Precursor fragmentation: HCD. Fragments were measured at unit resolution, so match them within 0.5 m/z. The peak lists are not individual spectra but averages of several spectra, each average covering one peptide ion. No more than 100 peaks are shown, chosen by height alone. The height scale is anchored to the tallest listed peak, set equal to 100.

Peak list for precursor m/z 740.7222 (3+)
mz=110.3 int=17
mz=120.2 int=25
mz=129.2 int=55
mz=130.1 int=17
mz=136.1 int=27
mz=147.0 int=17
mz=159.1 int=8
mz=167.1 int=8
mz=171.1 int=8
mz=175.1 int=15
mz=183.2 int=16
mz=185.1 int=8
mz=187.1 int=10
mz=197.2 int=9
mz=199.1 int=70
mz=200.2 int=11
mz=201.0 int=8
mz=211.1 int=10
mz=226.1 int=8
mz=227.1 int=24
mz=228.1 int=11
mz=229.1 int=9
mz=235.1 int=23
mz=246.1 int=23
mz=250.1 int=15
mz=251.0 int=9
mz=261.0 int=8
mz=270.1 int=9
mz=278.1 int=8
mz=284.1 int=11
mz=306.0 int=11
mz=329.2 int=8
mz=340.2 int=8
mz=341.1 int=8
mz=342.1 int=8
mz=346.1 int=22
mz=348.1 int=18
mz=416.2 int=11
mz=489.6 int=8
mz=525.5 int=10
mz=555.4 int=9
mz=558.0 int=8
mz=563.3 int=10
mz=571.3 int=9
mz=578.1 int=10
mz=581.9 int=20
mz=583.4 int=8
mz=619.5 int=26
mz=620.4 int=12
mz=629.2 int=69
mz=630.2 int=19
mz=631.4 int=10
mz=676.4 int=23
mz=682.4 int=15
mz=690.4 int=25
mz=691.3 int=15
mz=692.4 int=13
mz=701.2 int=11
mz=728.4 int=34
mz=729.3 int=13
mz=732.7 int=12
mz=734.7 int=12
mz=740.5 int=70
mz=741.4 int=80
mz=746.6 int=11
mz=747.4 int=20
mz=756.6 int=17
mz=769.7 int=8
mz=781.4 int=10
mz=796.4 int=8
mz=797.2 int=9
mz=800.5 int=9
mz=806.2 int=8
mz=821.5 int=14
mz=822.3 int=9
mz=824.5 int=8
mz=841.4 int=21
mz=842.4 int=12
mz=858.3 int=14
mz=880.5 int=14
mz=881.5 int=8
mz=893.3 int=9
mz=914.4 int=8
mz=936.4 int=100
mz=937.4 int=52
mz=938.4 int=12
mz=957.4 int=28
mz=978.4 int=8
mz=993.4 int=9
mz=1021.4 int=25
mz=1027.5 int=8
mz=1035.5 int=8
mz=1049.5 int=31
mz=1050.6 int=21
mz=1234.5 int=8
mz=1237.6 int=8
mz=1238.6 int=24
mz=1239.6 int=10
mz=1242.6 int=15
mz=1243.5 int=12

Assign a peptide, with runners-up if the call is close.
SGSLTHVVVYAAGHLVPADNGR
Probability correct: 99%

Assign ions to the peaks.
ion	m/z
immonium Y	136.1
y1	175.1
y3	346.1
y9 2+	489.6
b11 2+	558.0
b6	583.4
y6	629.2
y6 M+1	630.2
b7	682.4
b14 2+	690.4
y7	728.4
y7 M+1	729.3
y15 2+	769.7
b8	781.4
b16 2+	796.4
y8-NH3	824.5
y8	841.4
y8 M+1	842.4
b9 or b18 2+	880.5
y9	978.4
y10	1035.5
b13	1242.6
b13 M+1	1243.5

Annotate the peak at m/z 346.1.
For m/z 346.1, the assignment is y3: the last 3 residues (NGR), charge 1+.

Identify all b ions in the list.
b6, b7, b8, b11, b13, b14 and b16.

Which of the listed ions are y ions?
y1, y3, y6, y7, y8, y9, y10 and y15.